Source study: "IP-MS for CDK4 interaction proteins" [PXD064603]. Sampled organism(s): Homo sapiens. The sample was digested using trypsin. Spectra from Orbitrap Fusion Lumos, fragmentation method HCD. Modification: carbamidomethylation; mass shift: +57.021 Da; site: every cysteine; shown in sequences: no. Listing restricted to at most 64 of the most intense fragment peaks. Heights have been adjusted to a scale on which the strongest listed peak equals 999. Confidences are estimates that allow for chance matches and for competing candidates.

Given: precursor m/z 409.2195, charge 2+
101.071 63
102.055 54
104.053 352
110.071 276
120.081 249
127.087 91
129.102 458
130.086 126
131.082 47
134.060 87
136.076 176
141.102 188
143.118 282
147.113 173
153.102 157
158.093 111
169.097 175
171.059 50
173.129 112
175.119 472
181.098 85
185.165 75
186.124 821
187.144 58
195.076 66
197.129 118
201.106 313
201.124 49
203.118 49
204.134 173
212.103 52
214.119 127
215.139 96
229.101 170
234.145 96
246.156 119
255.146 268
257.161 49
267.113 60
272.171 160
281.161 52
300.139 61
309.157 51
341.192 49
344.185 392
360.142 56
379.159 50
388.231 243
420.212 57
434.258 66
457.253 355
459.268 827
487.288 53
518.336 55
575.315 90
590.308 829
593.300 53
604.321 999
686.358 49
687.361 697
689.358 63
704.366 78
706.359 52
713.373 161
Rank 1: NVFGQPR
Assignment confidence: probable
Modified residues: none
Formula: C36H56N12O10
Calculated mass: 816.4242 Da
Bonds covered: 4 of 6
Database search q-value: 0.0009
Source protein: Signal-induced proliferation-associated 1-like protein 3 (SIPA1L3, O60292)
Position in protein: 1485-1491
Protein's organism: Homo sapiens
Measured neutral mass: 816.424 Da
Order not fixed by the main ion series: N1-V2, G4-Q5
Annotation: 101.071 immonium Q; 120.081 immonium F; 158.093 y1-NH3; 175.119 y1; 186.124 a2; 214.119 b2; 255.146 y2-NH3; 272.171 y2; 457.253 y4; 604.321 y5; 686.358 y6-NH3